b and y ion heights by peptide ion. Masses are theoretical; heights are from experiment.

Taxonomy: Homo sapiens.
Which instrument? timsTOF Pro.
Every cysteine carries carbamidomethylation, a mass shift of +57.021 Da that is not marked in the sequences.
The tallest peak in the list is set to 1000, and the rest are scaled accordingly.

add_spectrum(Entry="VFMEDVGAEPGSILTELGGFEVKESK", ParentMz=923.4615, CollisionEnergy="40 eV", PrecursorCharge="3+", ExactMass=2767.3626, mz=[1024.531,960.502,895.980,721.323,1196.100,491.282,923.483,718.885,996.020,1093.589,1074.065,849.381,378.185,778.344,866.462,1131.579,507.227,622.254,978.424,1436.763,980.505,1132.498], RelativeIntensity=[1000,948,856,816,535,489,483,454,431,419,414,402,391,379,362,351,328,287,161,103,52,52], assignment=["y20++","y18++","y17++","b6","y23++","y4","y8","y13++","y19++","y10","y21++","b8","b3","b7","y7","y22++","b4","b5","b9","y13","y9","b11"])

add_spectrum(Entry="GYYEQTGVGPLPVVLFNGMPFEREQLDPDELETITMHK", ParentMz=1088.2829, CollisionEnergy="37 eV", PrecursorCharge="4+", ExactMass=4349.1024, mz=[799.326,898.394,1165.552,513.198,657.324,641.257,1258.593,742.304,1313.641,955.416], RelativeIntensity=[1000,979,865,823,573,562,562,542,438,292], assignment=["b7","b8","b11","b4","y11++","b5","y21++","b6","y11","b9"])

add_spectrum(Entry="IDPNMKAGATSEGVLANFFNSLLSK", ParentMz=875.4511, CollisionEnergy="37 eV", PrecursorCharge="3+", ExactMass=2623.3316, mz=[686.332,627.348,676.882,1140.605,835.414,1086.525,999.493,1069.568,1198.618,808.456,661.388,1253.689,955.525,1484.741], RelativeIntensity=[1000,864,813,644,636,585,568,542,517,365,356,280,220,76], assignment=["b14++","y11++","y12++","y10","b17++","b11","b10","y9","y23++","y7","y6","y11","y8","b15"])

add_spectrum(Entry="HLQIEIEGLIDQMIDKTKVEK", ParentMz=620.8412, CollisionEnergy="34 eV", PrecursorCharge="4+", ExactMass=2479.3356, mz=[276.155,492.293,809.448,667.853,379.209,621.336,1091.613,734.420,874.948,724.395,847.488,873.969,732.461,503.319,960.572], RelativeIntensity=[1000,912,856,848,808,784,728,704,624,616,520,464,456,392,176], assignment=["y2","b4","y14++","y11++","b3","b5","y9","b6","b15++","y12++","y7","y15++","y6","y4","y8"])

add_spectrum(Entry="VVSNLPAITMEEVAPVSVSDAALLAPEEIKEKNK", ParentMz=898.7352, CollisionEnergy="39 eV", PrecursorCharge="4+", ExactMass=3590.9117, mz=[928.012,878.478,1105.107,1069.589,1383.719,610.356,971.528,513.303,794.477,1155.608,777.448,1185.647,1283.684,1596.857], RelativeIntensity=[1000,907,693,550,529,521,486,471,471,443,357,350,71,64], assignment=["y17++","y16++","y21++","y20++","b13","b6","y18++","b5","b8","b11","y14++","y10","y24++","y30++"])

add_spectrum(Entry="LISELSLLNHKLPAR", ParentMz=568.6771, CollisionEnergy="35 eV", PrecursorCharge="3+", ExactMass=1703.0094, mz=[456.293,643.366,721.447,835.490,948.574,584.388], RelativeIntensity=[1000,897,876,763,577,567], assignment=["y4","b6","y6","y7","y8","y5"])

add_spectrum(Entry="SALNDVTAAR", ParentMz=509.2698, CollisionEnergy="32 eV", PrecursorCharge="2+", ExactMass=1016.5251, mz=[418.241,517.309,746.379,859.463,501.230,386.203,632.336,843.421], RelativeIntensity=[1000,490,454,443,428,397,356,247], assignment=["y4","y5","y7","y8","b5","b4","y6","b9"])

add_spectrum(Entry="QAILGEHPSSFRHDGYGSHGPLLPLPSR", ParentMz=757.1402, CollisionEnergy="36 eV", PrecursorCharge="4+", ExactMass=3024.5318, mz=[359.204,929.987,949.583,697.383,569.341,892.561,313.187,612.335,795.509,682.425,725.894], RelativeIntensity=[1000,868,662,640,493,471,419,419,309,250,169], assignment=["y3","y17++","y9","y13++","y5","y8","b3","b6","y7","y6","y14++"])

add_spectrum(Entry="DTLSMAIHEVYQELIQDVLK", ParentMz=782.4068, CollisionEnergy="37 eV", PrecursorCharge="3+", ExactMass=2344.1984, mz=[417.198,543.314,828.519,624.845,602.351,1008.527,1097.530,1065.069,1248.683,619.276,869.419,759.351,715.435,1347.752,1085.620], RelativeIntensity=[1000,949,905,737,621,621,621,467,416,409,365,321,263,131,88], assignment=["b4","y9++","y7","y10++","y5","y17++","b10","y18++","y10","b6","b8","b13++","y6","y11","y9"])

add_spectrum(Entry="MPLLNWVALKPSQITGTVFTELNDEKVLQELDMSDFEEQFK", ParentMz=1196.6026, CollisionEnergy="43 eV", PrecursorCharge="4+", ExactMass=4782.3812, mz=[759.327,796.455,675.884,942.420,1099.606,846.979,551.282,1029.452,755.391,569.312,975.548,455.269,1038.580,1275.520,1160.493,680.325,827.393], RelativeIntensity=[1000,891,844,758,719,688,547,508,500,484,461,406,375,328,281,250,195], assignment=["y12++","b14++","b12++","y7","b20++","b15++","y4","y8","b6","b5","b18++","b4","b9","y10","y9","y5","y6"])

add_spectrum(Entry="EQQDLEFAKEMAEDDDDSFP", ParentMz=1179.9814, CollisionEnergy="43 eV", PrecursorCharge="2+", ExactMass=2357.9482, mz=[1010.359,501.194,580.225,743.321,1270.442], RelativeIntensity=[1000,802,686,628,500], assignment=["y9","b4","y5","b6","y11"])

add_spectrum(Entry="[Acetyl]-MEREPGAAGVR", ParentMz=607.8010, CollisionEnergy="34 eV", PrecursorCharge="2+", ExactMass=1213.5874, mz=[756.400,459.202,402.246,627.357,941.415,588.245,742.319], RelativeIntensity=[1000,972,877,849,717,453,330], assignment=["y8","b3","y4","y7","b9","b4","b6"])

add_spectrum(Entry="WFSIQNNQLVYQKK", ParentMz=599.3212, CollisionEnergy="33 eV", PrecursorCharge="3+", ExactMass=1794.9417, mz=[421.187,778.482,275.208,566.330,1262.685,665.398], RelativeIntensity=[1000,816,640,596,463,375], assignment=["b3","y6","y2","y4","y10","y5"])

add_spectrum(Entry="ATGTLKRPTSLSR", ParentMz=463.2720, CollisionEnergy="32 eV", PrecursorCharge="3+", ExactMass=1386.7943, mz=[660.367,529.327,472.785,572.340,658.886,462.267,608.362,563.315,579.851], RelativeIntensity=[1000,647,641,630,625,543,473,467,304], assignment=["y6","y9++","y8++","b6","y12++","y4","y11++","y5","y10++"])